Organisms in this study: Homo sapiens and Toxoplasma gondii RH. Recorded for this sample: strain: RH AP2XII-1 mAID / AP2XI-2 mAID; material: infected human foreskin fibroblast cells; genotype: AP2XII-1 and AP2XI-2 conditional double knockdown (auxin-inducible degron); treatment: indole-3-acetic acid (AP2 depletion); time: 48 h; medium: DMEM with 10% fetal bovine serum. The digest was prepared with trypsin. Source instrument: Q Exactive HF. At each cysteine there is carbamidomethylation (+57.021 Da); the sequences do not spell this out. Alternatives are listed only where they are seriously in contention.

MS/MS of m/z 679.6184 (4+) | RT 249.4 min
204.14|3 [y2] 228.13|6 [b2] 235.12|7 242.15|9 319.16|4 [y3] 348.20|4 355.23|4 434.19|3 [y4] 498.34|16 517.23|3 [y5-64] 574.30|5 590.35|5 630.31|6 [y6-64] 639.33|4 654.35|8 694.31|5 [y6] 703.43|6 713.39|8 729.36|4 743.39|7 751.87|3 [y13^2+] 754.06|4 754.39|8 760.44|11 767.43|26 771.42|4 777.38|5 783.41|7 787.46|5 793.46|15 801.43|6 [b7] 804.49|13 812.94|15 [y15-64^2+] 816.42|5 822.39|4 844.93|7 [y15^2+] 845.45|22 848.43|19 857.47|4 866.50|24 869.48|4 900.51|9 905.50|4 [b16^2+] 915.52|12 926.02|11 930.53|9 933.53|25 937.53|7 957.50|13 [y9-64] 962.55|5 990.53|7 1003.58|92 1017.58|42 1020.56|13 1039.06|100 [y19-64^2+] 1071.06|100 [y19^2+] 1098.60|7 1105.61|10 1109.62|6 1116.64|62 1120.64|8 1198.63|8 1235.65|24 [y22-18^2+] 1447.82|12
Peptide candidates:
#1 VQLPHPEILSVLRPDDIVLM(+15.99)DDGK, strong
Modifications: oxidation on M20
Backbone bonds with an ion: 10 of 23
Neutral mass: 2714.444 Da